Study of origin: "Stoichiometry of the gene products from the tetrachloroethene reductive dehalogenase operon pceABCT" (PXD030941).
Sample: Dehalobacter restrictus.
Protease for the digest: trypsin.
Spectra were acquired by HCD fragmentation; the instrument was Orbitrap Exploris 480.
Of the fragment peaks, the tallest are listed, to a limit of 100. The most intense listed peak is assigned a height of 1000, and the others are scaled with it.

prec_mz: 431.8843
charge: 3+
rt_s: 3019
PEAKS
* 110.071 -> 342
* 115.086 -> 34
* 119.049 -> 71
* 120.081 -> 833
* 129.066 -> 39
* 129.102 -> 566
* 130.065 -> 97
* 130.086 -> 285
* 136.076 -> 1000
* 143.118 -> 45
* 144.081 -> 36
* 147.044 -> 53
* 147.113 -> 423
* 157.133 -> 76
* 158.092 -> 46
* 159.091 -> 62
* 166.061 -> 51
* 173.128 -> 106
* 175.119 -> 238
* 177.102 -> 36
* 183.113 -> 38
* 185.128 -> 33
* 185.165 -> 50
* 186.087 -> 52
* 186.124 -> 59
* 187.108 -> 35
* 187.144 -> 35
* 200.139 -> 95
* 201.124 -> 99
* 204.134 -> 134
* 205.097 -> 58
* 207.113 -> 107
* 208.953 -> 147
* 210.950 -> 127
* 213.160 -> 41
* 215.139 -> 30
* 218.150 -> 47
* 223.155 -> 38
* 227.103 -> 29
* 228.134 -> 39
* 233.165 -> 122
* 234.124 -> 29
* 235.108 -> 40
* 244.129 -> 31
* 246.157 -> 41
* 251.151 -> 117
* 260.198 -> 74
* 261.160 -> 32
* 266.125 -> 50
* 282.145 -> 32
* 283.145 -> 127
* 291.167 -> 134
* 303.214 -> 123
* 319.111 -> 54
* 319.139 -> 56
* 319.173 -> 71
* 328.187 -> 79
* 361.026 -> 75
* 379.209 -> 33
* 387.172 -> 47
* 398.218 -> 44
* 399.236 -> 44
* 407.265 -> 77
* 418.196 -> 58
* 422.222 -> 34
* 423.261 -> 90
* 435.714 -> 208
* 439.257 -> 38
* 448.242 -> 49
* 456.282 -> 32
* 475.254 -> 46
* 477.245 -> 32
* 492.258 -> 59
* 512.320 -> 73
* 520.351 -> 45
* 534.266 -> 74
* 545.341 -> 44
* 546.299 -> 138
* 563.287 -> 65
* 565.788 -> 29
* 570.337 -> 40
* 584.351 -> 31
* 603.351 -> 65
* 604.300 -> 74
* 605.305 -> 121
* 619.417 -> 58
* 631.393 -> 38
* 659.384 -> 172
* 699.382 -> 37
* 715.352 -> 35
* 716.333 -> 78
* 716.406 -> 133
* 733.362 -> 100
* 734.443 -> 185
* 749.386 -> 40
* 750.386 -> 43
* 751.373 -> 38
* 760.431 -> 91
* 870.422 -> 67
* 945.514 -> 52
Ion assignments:
110.071 Imm-H
120.081 Imm-F
129.066 internal AG
129.102 y1-H2O
130.086 y1-NH3
136.076 Imm-Y
147.113 y1
159.091 Imm-W
186.124 y2-H2O
187.108 y2-NH3
204.134 y2
223.155 internal LH-CO
233.165 internal FL-CO
251.151 internal LH
261.160 internal FL
266.125 internal HQ
283.145 a2
291.167 y3
379.209 internal LHQ
398.218 internal FLH
435.714 y8 2+
477.245 y4
492.258 y9 2+
534.266 y5
565.788 y10 2+
605.305 y6
715.352 y7-H2O
716.333 y7-NH3
733.362 y7
870.422 y8
What it could be:
  YFLHQAGWSGK | 99%
Formula: C62H84N16O15 | Monoisotopic mass: 1292.6302 Da | Mass error: +0.7 ppm | Share of listed intensity explained: 53% | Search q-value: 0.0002 | Measured neutral mass: 1292.631 Da | Termini: one end was not made by the enzyme